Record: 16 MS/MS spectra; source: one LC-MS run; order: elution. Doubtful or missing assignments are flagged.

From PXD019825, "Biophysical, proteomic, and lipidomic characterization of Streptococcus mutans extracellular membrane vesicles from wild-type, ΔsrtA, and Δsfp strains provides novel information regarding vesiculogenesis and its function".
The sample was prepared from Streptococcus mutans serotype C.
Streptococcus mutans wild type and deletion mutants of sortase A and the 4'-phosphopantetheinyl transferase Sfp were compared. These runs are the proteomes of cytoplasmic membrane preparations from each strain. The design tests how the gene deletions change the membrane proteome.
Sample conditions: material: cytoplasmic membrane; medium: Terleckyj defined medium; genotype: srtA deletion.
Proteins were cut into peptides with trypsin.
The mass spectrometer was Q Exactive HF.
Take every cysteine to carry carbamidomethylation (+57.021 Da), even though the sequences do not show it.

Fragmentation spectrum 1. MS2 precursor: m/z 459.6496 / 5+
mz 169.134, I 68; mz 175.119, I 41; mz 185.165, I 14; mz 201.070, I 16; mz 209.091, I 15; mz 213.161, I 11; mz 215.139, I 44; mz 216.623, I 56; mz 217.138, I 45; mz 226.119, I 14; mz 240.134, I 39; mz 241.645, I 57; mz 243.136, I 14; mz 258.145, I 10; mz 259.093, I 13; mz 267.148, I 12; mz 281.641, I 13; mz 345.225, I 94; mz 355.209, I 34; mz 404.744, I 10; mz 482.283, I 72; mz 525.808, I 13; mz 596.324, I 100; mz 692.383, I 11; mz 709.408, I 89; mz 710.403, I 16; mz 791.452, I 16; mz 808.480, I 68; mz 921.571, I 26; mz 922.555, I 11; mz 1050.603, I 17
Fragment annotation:
- 175.12: y1
- 185.17: int(IV-CO)
- 213.16: int(IV)
- 215.14: int(EL-CO)
- 217.14: a2
- 240.13: int(KE-H2O)
- 241.65: y4^2
- 243.14: int(EL)
- 258.15: int(KE)
- 259.09: int(EE)
- 345.23: y3
- 355.21: y6^2
- 404.74: y7^2
- 482.28: y4
- 525.81: y9^2
- 596.32: y5
- 692.38: y6-NH3
- 709.41: y6
- 791.45: y7-NH3
- 808.48: y7
- 921.57: y8
- 1050.60: y9
Suggested sequence: IMNKEELEEKEIVLNHGIR
Probability correct: 90%
Backbone bonds with an ion: 8 of 18; Protein: Catabolite control protein A (ccpA, O07329); Precursor neutral mass: 2293.212 Da; Order taken from the database: I1-K10, G17-I18

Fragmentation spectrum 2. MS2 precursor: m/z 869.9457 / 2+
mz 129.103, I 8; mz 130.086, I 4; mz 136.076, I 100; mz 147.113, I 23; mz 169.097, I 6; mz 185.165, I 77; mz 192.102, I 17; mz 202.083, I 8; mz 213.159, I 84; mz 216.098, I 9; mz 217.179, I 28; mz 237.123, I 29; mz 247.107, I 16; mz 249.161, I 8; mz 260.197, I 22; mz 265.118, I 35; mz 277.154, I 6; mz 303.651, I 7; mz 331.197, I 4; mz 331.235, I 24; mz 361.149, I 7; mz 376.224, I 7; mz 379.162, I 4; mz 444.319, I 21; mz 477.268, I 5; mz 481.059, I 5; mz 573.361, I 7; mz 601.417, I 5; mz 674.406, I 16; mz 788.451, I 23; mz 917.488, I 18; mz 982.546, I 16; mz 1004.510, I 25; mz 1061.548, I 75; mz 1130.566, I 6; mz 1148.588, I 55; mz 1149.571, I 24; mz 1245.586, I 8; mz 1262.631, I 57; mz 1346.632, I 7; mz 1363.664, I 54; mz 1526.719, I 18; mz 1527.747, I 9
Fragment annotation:
- 129.10: y1-H2O
- 130.09: y1-NH3
- 136.08: Imm-Y
- 147.11: y1
- 185.17: a2
- 202.08: int(NS)
- 213.16: b2
- 216.10: int(TN)
- 237.12: int(YT-CO)
- 247.11: int(YT-H2O)
- 249.16: int(LY-CO)
- 260.20: y2
- 265.12: int(YT)
- 277.15: int(LY)
- 331.24: y3
- 361.15: int(YTN-H2O)
- 376.22: b3
- 379.16: int(YTN)
- 444.32: y4
- 477.27: b4
- 573.36: y5
- 674.41: y6
- 788.45: y7
- 917.49: y8
- 1004.51: y9
- 1061.55: y10
- 1130.57: y11-H2O
- 1148.59: y11
- 1245.59: y12-NH3
- 1262.63: y12
- 1346.63: y13-NH3
- 1363.66: y13
- 1526.72: y14
Suggested sequence: VLYTNSGSENTELALK
Probability correct: 99%
Backbone bonds with an ion: 14 of 15; Protein: Aminotransferase class III-fold pyridoxal phosphate-dependent enzyme (IGS65_005980, A0AAX1K179); Precursor neutral mass: 1737.877 Da; Order taken from the database: V1-L2

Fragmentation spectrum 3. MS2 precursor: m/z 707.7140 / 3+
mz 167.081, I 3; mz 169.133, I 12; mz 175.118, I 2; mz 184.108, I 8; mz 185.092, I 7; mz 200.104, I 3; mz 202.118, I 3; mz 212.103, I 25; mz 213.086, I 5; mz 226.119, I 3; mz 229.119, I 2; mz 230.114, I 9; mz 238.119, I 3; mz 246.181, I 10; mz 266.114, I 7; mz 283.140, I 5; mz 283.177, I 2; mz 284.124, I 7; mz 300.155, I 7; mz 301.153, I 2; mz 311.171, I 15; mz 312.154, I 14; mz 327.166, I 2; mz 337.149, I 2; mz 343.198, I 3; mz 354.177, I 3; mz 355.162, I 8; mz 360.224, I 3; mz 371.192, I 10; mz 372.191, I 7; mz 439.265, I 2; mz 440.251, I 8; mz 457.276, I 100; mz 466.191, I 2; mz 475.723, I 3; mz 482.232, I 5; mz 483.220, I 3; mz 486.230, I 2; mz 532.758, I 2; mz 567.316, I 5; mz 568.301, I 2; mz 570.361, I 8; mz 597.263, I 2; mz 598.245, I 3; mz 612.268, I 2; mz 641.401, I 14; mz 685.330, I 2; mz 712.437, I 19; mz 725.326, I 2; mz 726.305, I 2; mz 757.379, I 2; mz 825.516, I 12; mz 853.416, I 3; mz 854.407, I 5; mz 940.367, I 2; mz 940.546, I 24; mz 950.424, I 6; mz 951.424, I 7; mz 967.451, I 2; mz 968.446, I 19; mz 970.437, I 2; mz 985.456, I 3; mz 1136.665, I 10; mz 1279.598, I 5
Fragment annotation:
- 200.10: int(AQ)
- 202.12: a2
- 212.10: b2-H2O
- 213.09: b2-NH3
- 229.12: int(DL)
- 230.11: b2
- 246.18: y2
- 283.14: b3-H2O
- 284.12: b3-NH3
- 300.16: int(DLA)
- 301.15: b3
- 311.17: int(NPV)
- 312.15: int(PVD)
- 343.20: y3-NH3
- 354.18: b4-H2O
- 355.16: b4-NH3
- 360.22: y3
- 371.19: int(DLAA)
- 372.19: b4
- 439.27: y4-H2O
- 440.25: y4-NH3
- 457.28: y4
- 482.23: b5-H2O
- 483.22: b5-NH3
- 486.23: int(ENKN)
- 532.76: b10-H2O^2
- 567.32: int(PVDLAA)
- 570.36: y5
- 612.27: b6-NH3
- 641.40: y6
- 712.44: y7
- 725.33: b7-H2O
- 726.31: b7-NH3
- 825.52: y8
- 853.42: b8-H2O
- 854.41: b8-NH3
- 940.55: y9
- 967.45: b9-H2O
- 968.45: b9-NH3
- 985.46: b9
- 1136.67: y11
- 1279.60: b12-NH3
Suggested sequence: QTAAQENKNPVDLAAIPNVK
Probability correct: 99%
Backbone bonds with an ion: 12 of 19; Protein: Glucosyltransferase-S (gtfD, P49331); Precursor neutral mass: 2120.120 Da; Order taken from the database: Q1-T2, Q5-N9, P10-V11, V19-K20

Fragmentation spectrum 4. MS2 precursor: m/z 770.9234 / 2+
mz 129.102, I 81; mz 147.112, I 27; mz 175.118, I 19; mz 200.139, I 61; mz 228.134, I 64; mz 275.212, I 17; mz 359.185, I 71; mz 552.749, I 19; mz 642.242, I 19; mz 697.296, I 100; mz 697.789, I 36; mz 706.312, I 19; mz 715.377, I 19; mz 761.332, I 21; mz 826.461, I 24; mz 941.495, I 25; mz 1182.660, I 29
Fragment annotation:
- 129.10: y1-H2O
- 147.11: y1
- 200.14: a2
- 228.13: b2
- 715.38: b6
- 826.46: y8
- 941.50: y9
- 1182.66: b11
Suggested sequence: NIMLKDPVSIAPDK
Probability correct: 90%
Backbone bonds with an ion: 5 of 13; Protein: Quaternary amine transport ATP-binding protein (IGS65_007385, A0AAX1K1G4); Precursor neutral mass: 1539.832 Da; Order taken from the database: N1-I2, M3-K5, P7-A11, P12-D13

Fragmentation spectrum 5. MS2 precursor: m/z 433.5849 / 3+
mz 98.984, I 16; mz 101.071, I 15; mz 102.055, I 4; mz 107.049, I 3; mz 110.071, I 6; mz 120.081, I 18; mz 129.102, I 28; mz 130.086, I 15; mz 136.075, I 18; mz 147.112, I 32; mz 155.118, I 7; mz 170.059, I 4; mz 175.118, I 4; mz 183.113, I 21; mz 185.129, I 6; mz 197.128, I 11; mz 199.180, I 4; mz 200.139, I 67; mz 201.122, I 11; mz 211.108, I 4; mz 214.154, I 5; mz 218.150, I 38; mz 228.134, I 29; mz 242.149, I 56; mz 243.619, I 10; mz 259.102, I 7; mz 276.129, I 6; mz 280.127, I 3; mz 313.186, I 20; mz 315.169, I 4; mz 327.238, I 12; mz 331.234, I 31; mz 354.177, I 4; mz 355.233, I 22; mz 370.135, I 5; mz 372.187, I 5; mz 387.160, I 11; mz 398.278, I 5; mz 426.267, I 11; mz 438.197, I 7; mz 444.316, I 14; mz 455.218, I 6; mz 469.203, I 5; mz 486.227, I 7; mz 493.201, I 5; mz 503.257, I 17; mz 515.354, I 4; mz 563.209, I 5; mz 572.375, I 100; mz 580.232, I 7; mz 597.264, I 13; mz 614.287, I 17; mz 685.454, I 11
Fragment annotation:
- 101.07: Imm-Q
- 129.10: y1-H2O
- 130.09: y1-NH3
- 147.11: y1
- 185.13: int(AI)
- 200.14: a2
- 201.12: y2-NH3
- 211.11: b2-NH3
- 214.15: int(QI-CO)
- 218.15: y2
- 228.13: b2
- 242.15: int(QI)
- 259.10: int(SGN)
- 315.17: b3
- 331.23: y3
- 354.18: b4-H2O
- 355.23: int(IGAI)
- 372.19: b4
- 387.16: int(SGNQ)
- 444.32: y4
- 469.20: b5-NH3
- 486.23: b5
- 515.35: y5
- 572.38: y6
- 597.26: b6-NH3
- 614.29: b6
- 685.45: y7
Suggested sequence: NLSGNQIGAIIAK
Probability correct: 99%
Backbone bonds with an ion: 11 of 12; Protein: Phosphoglucomutase (IGS65_002860, A0AAX1K4R5); Precursor neutral mass: 1297.733 Da; Order taken from the database: N1-L2

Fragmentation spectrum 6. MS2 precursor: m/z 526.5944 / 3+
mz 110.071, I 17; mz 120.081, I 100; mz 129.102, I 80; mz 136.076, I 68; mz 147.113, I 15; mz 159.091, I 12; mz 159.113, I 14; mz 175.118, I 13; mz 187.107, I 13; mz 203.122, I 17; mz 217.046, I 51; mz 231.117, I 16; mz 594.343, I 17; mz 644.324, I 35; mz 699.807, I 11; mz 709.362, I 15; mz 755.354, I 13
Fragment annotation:
- 120.08: Imm-F
- 129.10: y1-H2O
- 147.11: y1
- 159.11: y3^2
- 187.11: b2
- 644.32: y6
- 755.35: y7-NH3
Suggested sequence: SVEEFTLQPDDVAK
Probability correct: 90%
Backbone bonds with an ion: 4 of 13; Protein: SDR family oxidoreductase (IGS65_001305, A0AAX1K2Z7); Precursor neutral mass: 1576.761 Da; Order taken from the database: S1-V2, E3-Q8, P9-D11, V12-A13

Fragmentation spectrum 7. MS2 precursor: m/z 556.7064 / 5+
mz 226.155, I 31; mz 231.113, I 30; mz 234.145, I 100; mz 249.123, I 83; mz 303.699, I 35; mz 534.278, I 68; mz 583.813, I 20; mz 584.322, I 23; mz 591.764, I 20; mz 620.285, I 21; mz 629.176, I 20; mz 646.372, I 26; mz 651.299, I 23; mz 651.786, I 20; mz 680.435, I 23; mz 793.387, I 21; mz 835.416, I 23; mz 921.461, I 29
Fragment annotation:
- 226.16: int(PK)
- 234.15: y2
- 249.12: a2
- 534.28: y9^2
- 583.81: y10^2
- 680.44: int(PKVIEI)
- 835.42: y7-H2O
Suggested sequence: EFPKVIEIKIEGTEVTLHRPNDSK
Probability correct: 60%
Precursor neutral mass: 2778.496 Da

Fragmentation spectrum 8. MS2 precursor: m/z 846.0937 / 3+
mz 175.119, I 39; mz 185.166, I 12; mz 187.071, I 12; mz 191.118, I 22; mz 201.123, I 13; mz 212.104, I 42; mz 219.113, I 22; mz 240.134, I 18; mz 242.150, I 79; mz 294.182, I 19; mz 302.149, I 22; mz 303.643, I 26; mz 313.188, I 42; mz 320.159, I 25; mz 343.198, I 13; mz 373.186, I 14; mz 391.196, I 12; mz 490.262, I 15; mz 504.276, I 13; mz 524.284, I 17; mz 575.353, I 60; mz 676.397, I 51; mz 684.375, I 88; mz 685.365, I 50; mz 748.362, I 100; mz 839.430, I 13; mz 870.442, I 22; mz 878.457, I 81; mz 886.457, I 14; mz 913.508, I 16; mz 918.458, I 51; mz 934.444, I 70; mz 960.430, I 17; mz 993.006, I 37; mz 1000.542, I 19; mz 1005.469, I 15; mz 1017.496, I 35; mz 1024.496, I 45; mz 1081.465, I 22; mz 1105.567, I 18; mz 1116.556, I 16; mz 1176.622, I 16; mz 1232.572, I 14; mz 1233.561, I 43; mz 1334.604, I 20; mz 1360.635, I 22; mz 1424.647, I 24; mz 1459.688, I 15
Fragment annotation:
- 175.12: y1
- 242.15: b3
- 302.15: int(AFT-H2O)
- 313.19: int(PSK)
- 320.16: int(AFT)
- 490.26: b5
- 504.28: y4
- 524.28: int(PNPSK)
- 748.36: y6
- 870.44: y7-CH4SO
- 886.46: b16-NH3^2
- 918.46: y15^2
- 934.44: y7
- 1081.47: y8
- 1424.65: y11
Suggested sequence: AVAFTPNPSKVTELM(+15.99)WPM(+15.99)TVER
Probability correct: 90%
Backbone bonds with an ion: 9 of 21; Protein: Phenylalanine--tRNA ligase beta subunit (pheT, A0AAX1K3I1); Precursor neutral mass: 2535.259 Da; Order taken from the database: A1-A3, F4-T5, P6-N7, P8-V11, T12-L14, P17-M18, T19-E21

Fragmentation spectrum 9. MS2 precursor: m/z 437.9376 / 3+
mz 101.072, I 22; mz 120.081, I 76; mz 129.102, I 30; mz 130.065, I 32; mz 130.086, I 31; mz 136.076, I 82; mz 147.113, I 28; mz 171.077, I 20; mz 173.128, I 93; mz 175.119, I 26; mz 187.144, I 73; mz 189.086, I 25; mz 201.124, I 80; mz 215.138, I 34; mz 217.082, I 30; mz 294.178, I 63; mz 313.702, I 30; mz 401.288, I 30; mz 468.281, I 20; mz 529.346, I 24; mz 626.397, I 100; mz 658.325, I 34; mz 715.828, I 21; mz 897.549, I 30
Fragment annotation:
- 101.07: Imm-Q
- 173.13: a2
- 175.12: y1
- 187.14: int(TL-CO)
- 201.12: b2
- 215.14: int(TL)
- 313.70: y5^2
- 401.29: y3
- 468.28: b5-H2O
- 529.35: y4
- 626.40: y5
- 897.55: y8
Suggested sequence: TVTLASLPQIIR
Probability correct: 99%
Backbone bonds with an ion: 6 of 11; Protein: Polysaccharide deacetylase (IGS65_004880, A0AAX1K139); Precursor neutral mass: 1310.791 Da; Order taken from the database: T1-V2, T3-L4, A5-L7

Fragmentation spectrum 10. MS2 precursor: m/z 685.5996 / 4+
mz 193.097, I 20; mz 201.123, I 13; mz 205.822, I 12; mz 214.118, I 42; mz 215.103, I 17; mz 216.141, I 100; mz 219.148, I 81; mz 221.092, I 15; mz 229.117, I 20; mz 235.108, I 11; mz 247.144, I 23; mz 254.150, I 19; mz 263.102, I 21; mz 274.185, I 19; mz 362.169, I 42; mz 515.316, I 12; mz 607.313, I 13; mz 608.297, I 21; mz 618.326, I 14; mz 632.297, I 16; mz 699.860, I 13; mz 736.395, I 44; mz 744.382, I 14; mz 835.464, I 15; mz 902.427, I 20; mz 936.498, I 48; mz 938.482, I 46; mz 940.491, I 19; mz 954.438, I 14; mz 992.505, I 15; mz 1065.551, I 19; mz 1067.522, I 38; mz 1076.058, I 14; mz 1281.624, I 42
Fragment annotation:
- 219.15: a2
- 247.14: b2
- 362.17: b3
- 608.30: y5
- 736.40: y6
- 835.46: y7
- 902.43: b15^2
- 936.50: y8
- 1065.55: y9
- 1281.62: b11-H2O
Suggested sequence: VFDVEPIRDEVLDFETVKANFEK
Probability correct: 90%
Backbone bonds with an ion: 7 of 22; Protein: Formate acetyltransferase (pfl, Q59934); Precursor neutral mass: 2738.369 Da; Order taken from the database: V1-F2, V4-F14, A19-K23

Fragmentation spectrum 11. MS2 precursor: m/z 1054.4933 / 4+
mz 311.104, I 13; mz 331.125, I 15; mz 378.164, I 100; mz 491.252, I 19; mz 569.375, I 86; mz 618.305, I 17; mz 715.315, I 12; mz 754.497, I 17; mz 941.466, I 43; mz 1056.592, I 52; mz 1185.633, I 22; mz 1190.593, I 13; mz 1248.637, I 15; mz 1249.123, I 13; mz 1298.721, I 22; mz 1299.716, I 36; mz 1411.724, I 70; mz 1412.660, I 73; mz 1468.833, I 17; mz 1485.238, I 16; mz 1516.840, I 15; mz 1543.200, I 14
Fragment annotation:
- 311.10: int(YM(+15.99))
- 331.13: int(DSQ)
- 378.16: b3
- 491.25: b4
- 569.38: y5
- 754.50: y7
- 941.47: y25^3
- 1056.59: y10
- 1185.63: y11
- 1298.72: y12
- 1411.72: y25^2
- 1468.83: y14
- 1485.24: y26^2
Suggested sequence: TEFLYM(+15.99)DSQDFPTEDEQYEAYKAVLEGMNGKPVVVR
Probability correct: 90%
Backbone bonds with an ion: 10 of 35; Protein: Phosphoenolpyruvate-protein phosphotransferase (ptsI, P45595); Precursor neutral mass: 4213.944 Da; Order taken from the database: T1-F3, Y5-D10, P12-K22, A23-V24, G27-N29, G30-K31, P32-R36

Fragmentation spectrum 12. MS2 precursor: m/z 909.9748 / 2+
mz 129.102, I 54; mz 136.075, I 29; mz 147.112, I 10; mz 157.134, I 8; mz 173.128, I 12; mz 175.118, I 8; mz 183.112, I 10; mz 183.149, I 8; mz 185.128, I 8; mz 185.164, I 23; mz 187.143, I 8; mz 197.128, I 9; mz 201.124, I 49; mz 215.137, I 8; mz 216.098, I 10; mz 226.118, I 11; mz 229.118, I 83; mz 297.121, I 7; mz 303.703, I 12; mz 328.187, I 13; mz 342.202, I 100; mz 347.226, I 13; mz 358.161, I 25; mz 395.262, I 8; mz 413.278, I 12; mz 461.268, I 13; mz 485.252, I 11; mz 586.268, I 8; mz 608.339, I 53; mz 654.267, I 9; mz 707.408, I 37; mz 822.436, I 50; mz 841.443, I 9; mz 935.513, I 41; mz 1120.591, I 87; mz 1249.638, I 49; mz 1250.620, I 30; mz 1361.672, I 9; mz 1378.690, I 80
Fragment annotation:
- 129.10: y1-H2O
- 147.11: y1
- 201.12: a2
- 229.12: b2
- 328.19: int(DLV)
- 342.20: b3
- 347.23: y3
- 358.16: int(VEE)
- 461.27: y4
- 608.34: y5
- 707.41: y6
- 822.44: y7
- 935.51: y8
- 1120.59: y10
- 1249.64: y11
- 1361.67: y12-NH3
- 1378.69: y12
Suggested sequence: LDLVEEGQLDVFNSLK
Probability correct: 99%
Backbone bonds with an ion: 12 of 15; Protein: Septation ring formation regulator EzrA (ezrA, Q8DTQ3); Precursor neutral mass: 1817.935 Da; Order taken from the database: L1-D2, G7-Q8, S14-L15

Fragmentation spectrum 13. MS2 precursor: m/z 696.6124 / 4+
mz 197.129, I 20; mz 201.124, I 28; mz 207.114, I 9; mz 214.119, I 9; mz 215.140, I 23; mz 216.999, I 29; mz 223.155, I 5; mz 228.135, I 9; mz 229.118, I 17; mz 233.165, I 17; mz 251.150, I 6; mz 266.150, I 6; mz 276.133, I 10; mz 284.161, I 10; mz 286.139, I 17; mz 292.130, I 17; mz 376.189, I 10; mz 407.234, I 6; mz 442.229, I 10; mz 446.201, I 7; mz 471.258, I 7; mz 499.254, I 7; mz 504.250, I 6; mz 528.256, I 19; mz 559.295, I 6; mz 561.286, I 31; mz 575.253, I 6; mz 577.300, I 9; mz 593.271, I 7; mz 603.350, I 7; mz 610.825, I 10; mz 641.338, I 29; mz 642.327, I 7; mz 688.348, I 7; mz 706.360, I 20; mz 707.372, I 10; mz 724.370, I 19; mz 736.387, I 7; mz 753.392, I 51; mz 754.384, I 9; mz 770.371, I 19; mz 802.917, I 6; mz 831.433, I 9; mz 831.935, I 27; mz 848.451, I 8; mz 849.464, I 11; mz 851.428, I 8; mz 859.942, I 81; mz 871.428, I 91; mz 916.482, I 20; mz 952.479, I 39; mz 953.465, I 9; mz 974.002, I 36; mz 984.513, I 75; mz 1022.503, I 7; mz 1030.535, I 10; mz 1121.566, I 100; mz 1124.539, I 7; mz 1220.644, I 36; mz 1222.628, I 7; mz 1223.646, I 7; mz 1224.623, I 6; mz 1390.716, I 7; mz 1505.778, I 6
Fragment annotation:
- 197.13: b2-H2O
- 201.12: int(LS)
- 214.12: int(GGV)
- 215.14: b2
- 223.16: int(HI-CO)
- 228.14: int(LGG)
- 229.12: int(ID)
- 251.15: int(HI)
- 276.13: int(FGA)
- 284.16: b3-H2O
- 286.14: int(DLG)
- 292.13: int(SFG)
- 376.19: int(FID)
- 528.26: y4
- 559.30: b6-H2O
- 561.29: y9^2
- 577.30: b6
- 610.83: y10^2
- 641.34: y5
- 706.36: b7-H2O
- 724.37: b7
- 736.39: y20^3
- 753.39: y13^2
- 770.37: y6
- 802.92: y14^2
- 831.43: y15^2
- 851.43: y16-NH3^2
- 859.94: y16^2
- 871.43: y7
- 916.48: y17^2
- 952.48: b9
- 974.00: y18^2
- 984.51: y8
- 1030.54: y19^2
- 1121.57: y9
- 1220.64: y10
- 1505.78: y13
Suggested sequence: LTSFGAFIDLGGVDGLVHITELSHER
Probability correct: 99%
Backbone bonds with an ion: 16 of 25; Protein: 30S ribosomal protein S1 (rpsA, A0AAX1K3H4); Precursor neutral mass: 2782.420 Da; Order taken from the database: L1-T2, S3-A6, D14-L16, S23-R26

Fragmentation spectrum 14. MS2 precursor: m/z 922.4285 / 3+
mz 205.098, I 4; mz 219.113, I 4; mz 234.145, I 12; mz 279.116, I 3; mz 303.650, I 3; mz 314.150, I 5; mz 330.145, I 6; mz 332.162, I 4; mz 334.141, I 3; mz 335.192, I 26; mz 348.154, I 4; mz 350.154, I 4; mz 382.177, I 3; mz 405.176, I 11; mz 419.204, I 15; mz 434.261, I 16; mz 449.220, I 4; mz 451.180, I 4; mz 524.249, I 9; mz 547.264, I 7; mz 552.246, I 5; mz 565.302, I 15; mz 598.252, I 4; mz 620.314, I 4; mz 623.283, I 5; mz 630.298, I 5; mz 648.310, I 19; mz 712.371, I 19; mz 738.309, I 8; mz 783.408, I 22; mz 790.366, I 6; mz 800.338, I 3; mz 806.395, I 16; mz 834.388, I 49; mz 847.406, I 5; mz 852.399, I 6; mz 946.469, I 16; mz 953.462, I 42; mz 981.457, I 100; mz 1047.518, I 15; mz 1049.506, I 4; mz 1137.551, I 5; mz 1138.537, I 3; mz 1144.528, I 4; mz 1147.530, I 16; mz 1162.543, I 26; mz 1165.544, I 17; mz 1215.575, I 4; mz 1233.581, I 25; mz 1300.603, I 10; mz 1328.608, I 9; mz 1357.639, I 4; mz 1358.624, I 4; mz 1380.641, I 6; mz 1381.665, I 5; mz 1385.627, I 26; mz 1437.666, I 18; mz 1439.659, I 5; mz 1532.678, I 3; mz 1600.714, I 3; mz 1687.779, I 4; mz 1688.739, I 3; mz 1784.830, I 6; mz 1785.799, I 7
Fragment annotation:
- 205.10: int(GF)
- 219.11: int(FA)
- 234.15: y2
- 279.12: int(FM)
- 314.15: int(FPS-H2O)
- 330.15: int(PSY-H2O)
- 332.16: int(FPS)
- 334.14: int(FAD)
- 335.19: y3
- 348.15: int(PSY)
- 350.15: int(AFM)
- 382.18: int(YAF)
- 405.18: int(PSYG)
- 419.20: b3
- 434.26: y4
- 449.22: int(AFMV)
- 451.18: int(ADTY)
- 547.26: b4
- 552.25: int(PSYGF)
- 565.30: y5
- 620.31: a5
- 623.28: int(PSYGFA)
- 630.30: b5-H2O
- 648.31: b5
- 712.37: y6
- 783.41: y7
- 806.40: a6
- 834.39: b6
- 946.47: y8
- 953.46: a7
- 981.46: b7
- 1047.52: y9
- 1137.55: a9
- 1144.53: y10-H2O
- 1147.53: b9-H2O
- 1162.54: y10
- 1165.54: b9
- 1215.58: y11-H2O
- 1233.58: y11
- 1300.60: a10
- 1328.61: b10
- 1357.64: a11
- 1380.64: y12
- 1385.63: b11
- 1437.67: y13
- 1532.68: b12
- 1687.78: y15
- 1784.83: y16
Suggested sequence: RFDQTWFPSYGFADTYAFMVTSK
Probability correct: 99%
Backbone bonds with an ion: 19 of 22; Protein: Osmoprotectant ABC transporter substrate-binding protein (IGS65_007395, A0AAX1K1X3); Precursor neutral mass: 2764.264 Da; Order taken from the database: R1-D3, S22-K23

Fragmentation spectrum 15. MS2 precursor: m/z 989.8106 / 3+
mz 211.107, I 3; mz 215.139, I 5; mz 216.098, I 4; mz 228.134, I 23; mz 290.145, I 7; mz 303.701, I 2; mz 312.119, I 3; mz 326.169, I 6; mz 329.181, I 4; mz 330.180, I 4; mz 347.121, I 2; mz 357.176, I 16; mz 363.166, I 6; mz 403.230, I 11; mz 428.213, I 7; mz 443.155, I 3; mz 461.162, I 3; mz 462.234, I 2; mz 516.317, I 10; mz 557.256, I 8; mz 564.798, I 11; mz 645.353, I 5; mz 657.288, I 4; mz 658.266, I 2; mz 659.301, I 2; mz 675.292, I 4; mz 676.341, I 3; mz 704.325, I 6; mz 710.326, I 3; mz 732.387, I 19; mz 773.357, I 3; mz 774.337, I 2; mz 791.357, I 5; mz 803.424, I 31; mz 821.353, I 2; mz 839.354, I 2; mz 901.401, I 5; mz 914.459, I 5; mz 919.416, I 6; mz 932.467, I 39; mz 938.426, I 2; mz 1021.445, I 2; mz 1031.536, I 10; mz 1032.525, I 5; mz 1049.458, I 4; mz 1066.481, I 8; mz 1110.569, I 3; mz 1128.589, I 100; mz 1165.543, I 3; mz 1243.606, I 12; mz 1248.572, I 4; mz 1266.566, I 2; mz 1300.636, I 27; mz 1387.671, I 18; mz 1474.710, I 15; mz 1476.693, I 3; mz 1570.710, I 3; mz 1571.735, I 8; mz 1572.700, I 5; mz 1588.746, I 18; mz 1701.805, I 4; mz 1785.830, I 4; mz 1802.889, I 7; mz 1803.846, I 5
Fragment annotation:
- 211.11: b2-NH3
- 215.14: int(TL)
- 216.10: int(SQ)
- 228.13: b2
- 290.15: y2
- 326.17: int(PVE)
- 329.18: a3
- 347.12: int(SSGD)
- 357.18: b3
- 363.17: int(FSQ)
- 403.23: y3
- 428.21: b4
- 462.23: int(SQFV)
- 516.32: y4
- 557.26: b5
- 564.80: y10^2
- 645.35: y5
- 704.33: b6
- 732.39: y6
- 774.34: b7-NH3
- 791.36: b7
- 803.42: y7
- 901.40: b8-H2O
- 914.46: y8-H2O
- 919.42: b8
- 932.47: y8
- 1031.54: y9
- 1049.46: b9-NH3
- 1066.48: b9
- 1110.57: y10-H2O
- 1128.59: y10
- 1165.54: b10
- 1243.61: y11
- 1300.64: y12
- 1387.67: y13
- 1474.71: y14
- 1476.69: b13-NH3
- 1588.75: y15
- 1802.89: y17
Suggested sequence: NIEAEFSQFVTLNSSGDPVEASEILDR
Probability correct: 99%
Backbone bonds with an ion: 23 of 26; Protein: Septation ring formation regulator EzrA (ezrA, Q8DTQ3); Precursor neutral mass: 2966.410 Da; Order taken from the database: N1-I2, T11-L12, D26-R27

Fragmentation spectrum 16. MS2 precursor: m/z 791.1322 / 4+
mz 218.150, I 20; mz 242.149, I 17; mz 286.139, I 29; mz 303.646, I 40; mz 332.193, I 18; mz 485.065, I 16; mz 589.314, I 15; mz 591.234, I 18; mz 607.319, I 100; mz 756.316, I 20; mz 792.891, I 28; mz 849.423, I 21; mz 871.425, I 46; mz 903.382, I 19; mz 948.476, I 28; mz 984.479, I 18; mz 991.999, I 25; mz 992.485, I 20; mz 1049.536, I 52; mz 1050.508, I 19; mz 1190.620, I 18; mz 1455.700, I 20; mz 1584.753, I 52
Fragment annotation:
- 218.15: y2
- 286.14: int(LGD)
- 332.19: y3
- 589.31: y10^2
- 591.23: b6-H2O
- 607.32: y5
- 756.32: b7
- 792.89: y13^2
- 849.42: y14^2
- 903.38: b8
- 948.48: y8
- 992.00: y17^2
- 1049.54: y9
- 1455.70: y12
- 1584.75: y13
Suggested sequence: ASDYTAFFYLGDLIEYDKTNNIFQNAK
Probability correct: 90%
Backbone bonds with an ion: 12 of 26; Protein: Phosphate import ATP-binding protein PstB 2 (pstB2, Q8DU23); Precursor neutral mass: 3160.500 Da; Order taken from the database: A1-F7, Y9-L10, G11-L13, Y16-D17, N20-I22, F23-Q24, A26-K27